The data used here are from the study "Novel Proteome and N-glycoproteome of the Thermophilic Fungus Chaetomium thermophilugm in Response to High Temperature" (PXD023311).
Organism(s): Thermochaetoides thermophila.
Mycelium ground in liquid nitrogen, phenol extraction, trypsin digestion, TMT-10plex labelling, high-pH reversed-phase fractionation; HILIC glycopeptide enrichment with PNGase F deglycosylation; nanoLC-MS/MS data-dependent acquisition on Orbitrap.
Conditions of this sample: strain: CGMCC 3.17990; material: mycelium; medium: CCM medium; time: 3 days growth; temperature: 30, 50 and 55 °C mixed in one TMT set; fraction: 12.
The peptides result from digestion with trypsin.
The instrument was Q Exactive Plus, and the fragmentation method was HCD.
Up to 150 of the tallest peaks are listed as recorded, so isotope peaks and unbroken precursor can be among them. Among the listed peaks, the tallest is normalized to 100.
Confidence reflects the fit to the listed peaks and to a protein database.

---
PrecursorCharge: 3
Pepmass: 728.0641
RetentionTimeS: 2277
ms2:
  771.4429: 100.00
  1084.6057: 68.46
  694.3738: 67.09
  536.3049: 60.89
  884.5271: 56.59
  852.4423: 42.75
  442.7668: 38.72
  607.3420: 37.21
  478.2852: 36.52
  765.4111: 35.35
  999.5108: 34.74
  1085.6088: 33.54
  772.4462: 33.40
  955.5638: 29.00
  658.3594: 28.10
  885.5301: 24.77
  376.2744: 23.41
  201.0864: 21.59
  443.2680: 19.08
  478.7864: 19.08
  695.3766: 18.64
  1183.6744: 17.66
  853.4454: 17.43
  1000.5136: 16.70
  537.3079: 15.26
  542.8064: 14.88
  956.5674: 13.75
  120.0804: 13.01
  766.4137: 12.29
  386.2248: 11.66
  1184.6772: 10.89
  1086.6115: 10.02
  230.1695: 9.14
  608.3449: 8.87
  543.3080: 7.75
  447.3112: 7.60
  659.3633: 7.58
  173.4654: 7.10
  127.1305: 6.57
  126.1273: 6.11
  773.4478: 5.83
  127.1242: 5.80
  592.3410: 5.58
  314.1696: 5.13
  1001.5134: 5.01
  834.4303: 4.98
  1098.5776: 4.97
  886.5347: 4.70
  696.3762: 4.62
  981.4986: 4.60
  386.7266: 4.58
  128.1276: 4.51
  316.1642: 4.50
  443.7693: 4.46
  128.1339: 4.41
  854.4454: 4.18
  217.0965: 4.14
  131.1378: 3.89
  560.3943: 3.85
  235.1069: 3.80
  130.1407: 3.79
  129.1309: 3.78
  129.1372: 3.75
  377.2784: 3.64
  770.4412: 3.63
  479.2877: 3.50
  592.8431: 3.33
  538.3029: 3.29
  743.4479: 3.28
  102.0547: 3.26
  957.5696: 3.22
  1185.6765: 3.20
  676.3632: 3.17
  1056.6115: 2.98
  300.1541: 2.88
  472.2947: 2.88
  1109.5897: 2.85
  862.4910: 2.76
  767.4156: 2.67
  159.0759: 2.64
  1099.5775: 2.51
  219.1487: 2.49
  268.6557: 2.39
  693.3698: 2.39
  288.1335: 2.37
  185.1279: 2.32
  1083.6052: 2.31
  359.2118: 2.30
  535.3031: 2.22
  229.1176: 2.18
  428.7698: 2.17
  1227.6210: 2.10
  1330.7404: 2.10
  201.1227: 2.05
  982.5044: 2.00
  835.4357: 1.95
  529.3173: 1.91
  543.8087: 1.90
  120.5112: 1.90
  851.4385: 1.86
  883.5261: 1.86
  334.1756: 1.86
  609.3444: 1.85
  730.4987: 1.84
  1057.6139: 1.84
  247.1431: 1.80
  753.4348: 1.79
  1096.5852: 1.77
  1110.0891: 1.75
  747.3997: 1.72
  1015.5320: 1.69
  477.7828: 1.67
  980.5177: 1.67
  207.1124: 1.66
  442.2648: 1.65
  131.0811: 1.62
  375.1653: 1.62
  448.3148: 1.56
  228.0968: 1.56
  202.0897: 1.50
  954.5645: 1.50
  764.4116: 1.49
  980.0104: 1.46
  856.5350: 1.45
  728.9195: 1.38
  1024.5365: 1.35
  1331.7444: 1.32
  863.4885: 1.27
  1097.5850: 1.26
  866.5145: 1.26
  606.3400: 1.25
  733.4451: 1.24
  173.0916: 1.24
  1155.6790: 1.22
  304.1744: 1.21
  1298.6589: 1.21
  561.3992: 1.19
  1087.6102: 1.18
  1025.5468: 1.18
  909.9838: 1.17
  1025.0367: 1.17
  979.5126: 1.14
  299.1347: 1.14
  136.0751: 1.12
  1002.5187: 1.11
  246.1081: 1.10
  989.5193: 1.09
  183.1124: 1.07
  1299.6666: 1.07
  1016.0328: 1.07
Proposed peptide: (+229.16)-EIGELIAEVFSASAC(+57.02)K(+229.16) (0.99)
Modifications: a TMT 6/10/11-plex tag on the N-terminus, carbamidomethylation on C15 and a TMT 6/10/11-plex tag on K16 | Molecular formula: C91[13C]8H162N20[15N]2O30S | Calculated mass: 2181.1757 Da | Mass error: -2.4 ppm | Protein match: Acyl-coenzyme A diphosphatase SCS3 (SCS3, G0S3N1) | Position in protein: 145-160 | Taxon: Chaetomium thermophilum | Neutral mass: 2181.170 Da | Order taken from the database: none
Ion assignments: 102.0547 Imm-E, 120.0804 Imm-F, 126.1273 tag reporter, 127.1242 tag reporter, 127.1305 tag reporter, 128.1276 tag reporter, 128.1339 tag reporter, 129.1309 tag reporter, 129.1372 tag reporter, 130.1407 tag reporter, 131.0811 int. SA-CO, 131.1378 tag reporter, 159.0759 int. SA, 173.0916 int. AE-CO, 185.1279 int. IA, 201.0864 int. AE, 201.1227 int. EV-CO, 202.0897 int. AE iso1, 207.1124 int. FS-CO, 217.0965 int. FS-H2O, 219.1487 int. VF-CO, 228.0968 int. SAS-H2O, 229.1176 int. EV, 230.1695 tag ion, 235.1069 int. FS, 246.1081 int. SAS, 247.1431 int. VF, 268.6557 y2++, 300.1541 int. IGE, 304.1744 y3++, 314.1696 int. IAE, 316.1642 int. VFS-H2O, 334.1756 int. VFS, 359.2118 b1, 376.2744 y1, 377.2784 y1 iso1, 472.2947 b2, 529.3173 b3, 536.3049 y2, 537.3079 y2 iso1, 607.3420 y3, 608.3449 y3 iso1, 609.3444 y3 iso2, 658.3594 b4, 659.3633 b4 iso1, 676.3632 y4-H2O, 694.3738 y4, 695.3766 y4 iso1, 696.3762 y4 iso2, 743.4479 a5, 747.3997 y5-H2O, 753.4348 b5-H2O, 765.4111 y5, 766.4137 y5 iso1, 767.4156 y5 iso2, 771.4429 b5, 772.4462 b5 iso1, 773.4478 b5 iso2, 834.4303 y6-H2O, 835.4357 y6-H2O iso1, 852.4423 y6, 853.4454 y6 iso1, 854.4454 y6 iso2, 856.5350 a6, 866.5145 b6-H2O, 884.5271 b6, 885.5301 b6 iso1, 886.5347 b6 iso2, 955.5638 b7, 956.5674 b7 iso1, 957.5696 b7 iso2, 981.4986 y7-H2O, 982.5044 y7-H2O iso1, 999.5108 y7, 1000.5136 y7 iso1, 1001.5134 y7 iso2, 1002.5187 y7 iso3, 1056.6115 a8, 1057.6139 a8 iso1, 1084.6057 b8, 1085.6088 b8 iso1, 1086.6115 b8 iso2, 1087.6102 b8 iso3, 1098.5776 y8, 1099.5775 y8 iso1, 1155.6790 a9, 1183.6744 b9, 1184.6772 b9 iso1, 1185.6765 b9 iso2, 1227.6210 y9, 1298.6589 y10, 1299.6666 y10 iso1, 1330.7404 b10, 1331.7444 b10 iso1